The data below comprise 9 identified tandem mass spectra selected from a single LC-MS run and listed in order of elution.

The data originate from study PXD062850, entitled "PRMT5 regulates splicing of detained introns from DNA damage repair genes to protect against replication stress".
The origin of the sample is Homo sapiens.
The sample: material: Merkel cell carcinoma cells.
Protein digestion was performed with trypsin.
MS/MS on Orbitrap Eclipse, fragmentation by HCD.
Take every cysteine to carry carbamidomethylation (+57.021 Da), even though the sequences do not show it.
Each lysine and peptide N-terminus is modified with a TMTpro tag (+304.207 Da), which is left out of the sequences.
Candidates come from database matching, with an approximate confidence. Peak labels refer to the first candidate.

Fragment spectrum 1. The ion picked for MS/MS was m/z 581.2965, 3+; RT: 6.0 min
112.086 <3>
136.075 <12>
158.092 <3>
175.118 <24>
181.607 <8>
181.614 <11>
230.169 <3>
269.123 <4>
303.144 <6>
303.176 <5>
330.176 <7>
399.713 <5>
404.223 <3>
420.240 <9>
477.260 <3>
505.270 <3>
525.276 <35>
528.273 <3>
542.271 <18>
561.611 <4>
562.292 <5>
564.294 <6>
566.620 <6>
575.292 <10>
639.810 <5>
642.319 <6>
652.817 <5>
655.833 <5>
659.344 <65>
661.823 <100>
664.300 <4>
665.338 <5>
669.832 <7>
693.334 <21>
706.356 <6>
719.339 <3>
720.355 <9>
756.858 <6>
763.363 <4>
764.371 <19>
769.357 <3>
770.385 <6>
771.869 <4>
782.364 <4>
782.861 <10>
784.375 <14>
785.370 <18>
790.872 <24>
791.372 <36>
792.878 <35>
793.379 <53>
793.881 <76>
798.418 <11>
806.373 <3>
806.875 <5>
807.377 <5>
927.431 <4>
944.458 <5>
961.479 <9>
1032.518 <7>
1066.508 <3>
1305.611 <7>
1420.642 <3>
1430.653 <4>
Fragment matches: y1+ at 175.118, y2+ at 303.176, y3+ at 404.223, y4+ at 505.270, y5+ at 562.292, y6+ at 659.344, y6++ at 330.176, y9++ at 525.276, y12++ at 661.823, b1+ at 420.240, b2+ at 477.260, b3+ at 564.294, b4+ at 693.334, b5+ at 764.371, b6+ at 927.431, b7++ at 542.271, b10++ at 669.832, b11++ at 720.355, y1-NH3+ at 158.092, y6-NH3+ at 642.319, y7-NH3+ at 798.418, y7-NH3++ at 399.713, y8-NH3+ at 961.479, y9-NH3+ at 1032.518, y12-NH3+ at 1305.611, y12-H2O++ at 652.817, b7-NH3+ at 1066.508, a4+ at 665.338, parent-H2O+++ at 575.292, immonium R-NH3 at 112.086, immonium Y at 136.075
Best hit: DGSEAYRPGTTQR
Estimated confidence: 0.99
Precursor mass error: -2.2 ppm; Precursor neutral mass: 1740.868 Da

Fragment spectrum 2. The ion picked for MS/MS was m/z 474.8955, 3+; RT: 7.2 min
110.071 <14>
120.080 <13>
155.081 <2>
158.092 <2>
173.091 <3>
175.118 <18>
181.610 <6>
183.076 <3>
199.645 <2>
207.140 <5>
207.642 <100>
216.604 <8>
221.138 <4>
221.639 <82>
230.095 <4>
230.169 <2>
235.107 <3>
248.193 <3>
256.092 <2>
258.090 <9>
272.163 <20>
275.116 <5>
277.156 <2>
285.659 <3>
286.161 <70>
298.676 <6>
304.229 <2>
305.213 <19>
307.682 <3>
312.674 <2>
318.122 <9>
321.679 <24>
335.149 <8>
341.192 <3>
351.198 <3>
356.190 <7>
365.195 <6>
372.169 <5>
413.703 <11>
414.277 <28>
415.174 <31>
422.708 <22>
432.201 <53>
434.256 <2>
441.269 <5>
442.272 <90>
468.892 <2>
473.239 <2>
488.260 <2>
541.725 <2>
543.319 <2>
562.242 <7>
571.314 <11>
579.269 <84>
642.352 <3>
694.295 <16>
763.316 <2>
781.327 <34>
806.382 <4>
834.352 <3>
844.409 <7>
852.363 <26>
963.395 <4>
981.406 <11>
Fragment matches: y1+ at 175.118, y2+ at 335.149, y3+ at 432.201, y3++ at 216.604, y4+ at 579.269, y5+ at 694.295, y6+ at 781.327, y7+ at 852.363, y8+ at 981.406, b1+ at 442.272, b1++ at 221.639, b2+ at 571.314, b2++ at 286.161, b3+ at 642.352, b3++ at 321.679, b4++ at 365.195, b5+ at 844.409, b5++ at 422.708, y1-NH3+ at 158.092, y2-NH3+ at 318.122, y3-NH3+ at 415.174, y4-NH3+ at 562.242, y6-H2O+ at 763.316, y7-H2O+ at 834.352, y8-H2O+ at 963.395, b2-H2O++ at 277.156, b3-H2O++ at 312.674, b4-H2O++ at 356.190, b5-H2O++ at 413.703, a1+ at 414.277, a2+ at 543.319, parent-H2O+++ at 468.892, PC-CO internal at 230.095, PC internal at 258.090, immonium H at 110.071, immonium F at 120.080, cleaved tag at 305.213
Best hit: HEASDFPCR
Estimated confidence: 0.99
Precursor mass error: -2.5 ppm; Precursor neutral mass: 1421.665 Da

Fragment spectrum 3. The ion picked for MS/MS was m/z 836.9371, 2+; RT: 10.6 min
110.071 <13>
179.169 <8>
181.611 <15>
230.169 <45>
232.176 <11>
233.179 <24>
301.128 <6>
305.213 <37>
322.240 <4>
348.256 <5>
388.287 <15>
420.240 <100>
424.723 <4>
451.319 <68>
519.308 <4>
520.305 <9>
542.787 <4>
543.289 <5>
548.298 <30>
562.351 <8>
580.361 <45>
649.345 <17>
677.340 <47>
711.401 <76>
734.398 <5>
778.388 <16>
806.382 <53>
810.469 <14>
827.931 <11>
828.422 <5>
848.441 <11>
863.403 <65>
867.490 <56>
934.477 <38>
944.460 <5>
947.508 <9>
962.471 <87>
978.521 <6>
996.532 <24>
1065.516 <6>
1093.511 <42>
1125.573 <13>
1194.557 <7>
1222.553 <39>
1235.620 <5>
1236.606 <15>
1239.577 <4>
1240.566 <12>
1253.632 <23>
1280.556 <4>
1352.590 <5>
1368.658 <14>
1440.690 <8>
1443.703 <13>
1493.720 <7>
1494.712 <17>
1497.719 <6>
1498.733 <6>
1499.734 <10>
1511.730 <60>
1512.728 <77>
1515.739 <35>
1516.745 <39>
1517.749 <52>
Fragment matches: y1+ at 451.319, y2+ at 580.361, y3+ at 711.401, y4+ at 810.469, y5+ at 867.490, y6+ at 996.532, y7+ at 1125.573, y8+ at 1253.632, b1+ at 420.240, b2+ at 548.298, b3+ at 677.340, b4+ at 806.382, b5+ at 863.403, b6+ at 962.471, b7+ at 1093.511, b8+ at 1222.553, y2-H2O+ at 562.351, y6-H2O+ at 978.521, y8-H2O+ at 1235.620, y8-NH3+ at 1236.606, b6-H2O+ at 944.460, a2+ at 520.305, a3+ at 649.345, a4+ at 778.388, a6+ at 934.477, a7+ at 1065.516, a8+ at 1194.557, parent-H2O++ at 827.931, parent-NH3++ at 828.422, cleaved tag at 305.213
Best hit: DQEEGVMEK
Estimated confidence: 0.99
Precursor mass error: -2.3 ppm; Precursor neutral mass: 1671.860 Da

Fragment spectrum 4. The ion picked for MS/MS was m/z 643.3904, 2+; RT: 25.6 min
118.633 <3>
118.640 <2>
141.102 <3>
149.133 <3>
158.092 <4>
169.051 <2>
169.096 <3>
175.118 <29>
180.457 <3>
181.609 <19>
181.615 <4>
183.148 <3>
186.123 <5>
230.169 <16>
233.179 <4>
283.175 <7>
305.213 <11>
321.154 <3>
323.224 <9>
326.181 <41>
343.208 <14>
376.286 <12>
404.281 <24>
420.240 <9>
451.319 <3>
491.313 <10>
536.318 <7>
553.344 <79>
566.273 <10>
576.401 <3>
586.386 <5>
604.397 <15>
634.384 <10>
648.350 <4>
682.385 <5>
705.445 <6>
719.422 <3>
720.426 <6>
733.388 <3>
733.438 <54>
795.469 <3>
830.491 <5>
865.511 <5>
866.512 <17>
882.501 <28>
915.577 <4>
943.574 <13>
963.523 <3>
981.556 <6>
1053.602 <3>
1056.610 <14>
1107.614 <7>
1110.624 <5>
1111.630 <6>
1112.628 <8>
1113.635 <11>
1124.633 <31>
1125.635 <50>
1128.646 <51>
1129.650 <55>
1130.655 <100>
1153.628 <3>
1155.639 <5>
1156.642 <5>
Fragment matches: y1+ at 175.118, y3+ at 343.208, y5+ at 553.344, y6+ at 682.385, y7+ at 795.469, y8+ at 882.501, b1+ at 404.281, b2+ at 491.313, b3+ at 604.397, b4+ at 733.438, b5+ at 830.491, b6+ at 943.574, y1-NH3+ at 158.092, y3-NH3+ at 326.181, y5-NH3+ at 536.318, b3-H2O+ at 586.386, a1+ at 376.286, a3+ at 576.401, a4+ at 705.445, a6+ at 915.577, parent-H2O++ at 634.384, PA-CO internal at 141.102, PA internal at 169.096, cleaved tag at 305.213
Best hit: VSLEPLPAR
Estimated confidence: 0.99
Precursor mass error: -5.0 ppm; Precursor neutral mass: 1284.766 Da

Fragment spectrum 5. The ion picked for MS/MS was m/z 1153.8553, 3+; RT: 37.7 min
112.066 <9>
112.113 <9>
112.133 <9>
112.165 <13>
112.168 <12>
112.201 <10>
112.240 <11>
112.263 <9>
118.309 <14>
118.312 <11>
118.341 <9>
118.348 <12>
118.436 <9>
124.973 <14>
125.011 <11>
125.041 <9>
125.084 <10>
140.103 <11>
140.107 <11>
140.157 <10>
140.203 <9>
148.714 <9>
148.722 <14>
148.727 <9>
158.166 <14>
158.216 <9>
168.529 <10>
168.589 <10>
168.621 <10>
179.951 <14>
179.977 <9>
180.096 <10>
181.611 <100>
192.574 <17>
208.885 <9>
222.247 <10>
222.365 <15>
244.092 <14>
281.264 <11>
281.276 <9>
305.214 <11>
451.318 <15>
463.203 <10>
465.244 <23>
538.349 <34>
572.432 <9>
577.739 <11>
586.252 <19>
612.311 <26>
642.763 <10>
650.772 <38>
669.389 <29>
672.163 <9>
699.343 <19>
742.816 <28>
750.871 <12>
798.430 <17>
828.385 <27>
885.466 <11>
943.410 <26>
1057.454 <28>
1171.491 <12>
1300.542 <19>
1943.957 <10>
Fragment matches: y1+ at 451.318, y2+ at 538.349, y3+ at 669.389, y4+ at 798.430, y5+ at 885.466, b1+ at 465.244, b2+ at 612.311, b3+ at 699.343, b4+ at 828.385, b5+ at 943.410, b6+ at 1057.454, b7+ at 1171.491, b8+ at 1300.542, cleaved tag at 305.214
Best hit: CFSEDNNETTMLIQDDENNSEMSK
Estimated confidence: 0.99
Precursor mass error: +0.9 ppm; Precursor neutral mass: 3458.544 Da

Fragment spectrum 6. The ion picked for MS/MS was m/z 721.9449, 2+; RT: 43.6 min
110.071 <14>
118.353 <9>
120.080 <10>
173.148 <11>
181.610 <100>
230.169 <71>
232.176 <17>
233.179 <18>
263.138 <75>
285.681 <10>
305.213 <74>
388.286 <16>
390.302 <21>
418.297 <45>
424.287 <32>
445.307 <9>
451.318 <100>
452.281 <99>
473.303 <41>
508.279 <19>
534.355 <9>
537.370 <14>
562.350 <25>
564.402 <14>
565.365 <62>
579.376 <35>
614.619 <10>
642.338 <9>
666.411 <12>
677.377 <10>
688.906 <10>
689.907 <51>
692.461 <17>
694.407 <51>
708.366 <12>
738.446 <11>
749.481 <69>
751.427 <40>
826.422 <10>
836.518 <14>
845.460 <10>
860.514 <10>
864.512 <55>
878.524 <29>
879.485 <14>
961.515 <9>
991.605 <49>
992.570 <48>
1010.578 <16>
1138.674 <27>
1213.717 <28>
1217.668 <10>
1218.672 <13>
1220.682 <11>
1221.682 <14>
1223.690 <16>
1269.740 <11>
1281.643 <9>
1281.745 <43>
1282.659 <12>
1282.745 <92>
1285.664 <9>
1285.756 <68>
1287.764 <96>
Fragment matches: y1+ at 451.318, y2+ at 579.376, y3+ at 692.461, y4+ at 749.481, y5+ at 878.524, y6+ at 991.605, b1+ at 452.281, b2+ at 565.365, b3+ at 694.407, b4+ at 751.427, b5+ at 864.512, b6+ at 992.570, y2-NH3+ at 562.350, y5-H2O+ at 860.514, a1+ at 424.287, a2+ at 537.370, a3+ at 666.411, a5+ at 836.518, immonium F at 120.080, cleaved tag at 305.213
Best hit: FLEGLQK
Estimated confidence: 0.99
Precursor mass error: -2.6 ppm; Precursor neutral mass: 1441.875 Da

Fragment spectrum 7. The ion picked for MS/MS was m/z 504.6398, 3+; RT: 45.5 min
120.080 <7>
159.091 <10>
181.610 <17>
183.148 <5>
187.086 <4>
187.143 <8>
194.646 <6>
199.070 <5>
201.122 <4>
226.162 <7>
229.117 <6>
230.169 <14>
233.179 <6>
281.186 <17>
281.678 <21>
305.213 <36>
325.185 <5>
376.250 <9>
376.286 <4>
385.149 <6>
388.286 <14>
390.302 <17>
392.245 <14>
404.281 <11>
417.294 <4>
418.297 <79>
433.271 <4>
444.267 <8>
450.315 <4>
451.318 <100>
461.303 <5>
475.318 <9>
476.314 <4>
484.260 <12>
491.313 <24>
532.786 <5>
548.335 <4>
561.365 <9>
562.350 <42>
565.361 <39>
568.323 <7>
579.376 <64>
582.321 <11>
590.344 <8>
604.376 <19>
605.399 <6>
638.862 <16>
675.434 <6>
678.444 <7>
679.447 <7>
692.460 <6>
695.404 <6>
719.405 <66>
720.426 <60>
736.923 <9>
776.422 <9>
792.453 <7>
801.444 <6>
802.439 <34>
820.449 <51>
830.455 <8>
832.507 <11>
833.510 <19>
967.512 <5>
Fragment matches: y1+ at 451.318, y1++ at 226.162, y2+ at 579.376, y3+ at 692.460, b1+ at 418.297, b2+ at 604.376, b3+ at 719.405, b4+ at 820.449, y2-H2O+ at 561.365, y2-NH3+ at 562.350, y2-NH3++ at 281.678, y3-NH3+ at 675.434, b4-H2O+ at 802.439, a1+ at 390.302, a4+ at 792.453, immonium W at 159.091, cleaved tag at 305.213
Best hit: IWDTLQK
Estimated confidence: 0.99
Precursor mass error: -1.9 ppm; Precursor neutral mass: 1510.898 Da

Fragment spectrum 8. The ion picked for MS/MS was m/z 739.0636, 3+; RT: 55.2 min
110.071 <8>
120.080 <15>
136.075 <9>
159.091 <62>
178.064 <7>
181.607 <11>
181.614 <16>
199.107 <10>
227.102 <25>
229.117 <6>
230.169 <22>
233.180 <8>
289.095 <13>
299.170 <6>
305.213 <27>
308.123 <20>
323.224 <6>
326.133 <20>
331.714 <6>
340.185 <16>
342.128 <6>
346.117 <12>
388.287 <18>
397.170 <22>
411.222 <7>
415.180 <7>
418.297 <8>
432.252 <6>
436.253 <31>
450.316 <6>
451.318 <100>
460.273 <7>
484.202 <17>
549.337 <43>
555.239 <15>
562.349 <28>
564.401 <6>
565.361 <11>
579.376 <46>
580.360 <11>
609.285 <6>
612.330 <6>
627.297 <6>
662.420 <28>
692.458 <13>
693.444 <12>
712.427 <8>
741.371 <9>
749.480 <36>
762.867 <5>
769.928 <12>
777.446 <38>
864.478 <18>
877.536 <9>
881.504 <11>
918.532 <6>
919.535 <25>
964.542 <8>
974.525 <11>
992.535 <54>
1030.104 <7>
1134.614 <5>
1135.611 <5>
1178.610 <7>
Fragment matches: y1+ at 451.318, y2+ at 579.376, y3+ at 692.458, y4+ at 749.480, y5+ at 877.536, y7++ at 612.330, b1+ at 436.253, b2+ at 549.337, b3+ at 662.420, b4+ at 777.446, b5+ at 864.478, b6+ at 992.535, b7+ at 1178.610, y2-NH3+ at 562.349, b6-H2O+ at 974.525, a6+ at 964.542, LD internal at 229.117, CQ internal at 289.095, QGL internal at 299.170, CQG internal at 346.117, immonium W at 159.091, cleaved tag at 305.213
Best hit: MILDSQWCQGLQK
Estimated confidence: 0.99
Precursor mass error: -4.4 ppm; Precursor neutral mass: 2214.169 Da

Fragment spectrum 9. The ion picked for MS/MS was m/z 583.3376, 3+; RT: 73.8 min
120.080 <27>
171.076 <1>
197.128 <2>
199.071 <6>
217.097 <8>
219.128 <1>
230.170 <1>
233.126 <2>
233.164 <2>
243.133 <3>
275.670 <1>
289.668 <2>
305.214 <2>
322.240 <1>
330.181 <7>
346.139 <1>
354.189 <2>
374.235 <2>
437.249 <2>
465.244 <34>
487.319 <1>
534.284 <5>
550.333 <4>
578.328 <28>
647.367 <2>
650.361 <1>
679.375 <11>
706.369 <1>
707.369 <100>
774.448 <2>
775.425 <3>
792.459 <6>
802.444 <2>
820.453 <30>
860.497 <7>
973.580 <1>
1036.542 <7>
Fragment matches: y5+ at 650.361, y7+ at 860.497, y8+ at 973.580, b2+ at 534.284, b3+ at 647.367, b4+ at 775.425, immonium F at 120.080, cleaved tag at 305.214
Best hit: DNLQLPLQFLSR
Estimated confidence: 0.90
Precursor mass error: -2.5 ppm; Precursor neutral mass: 1746.991 Da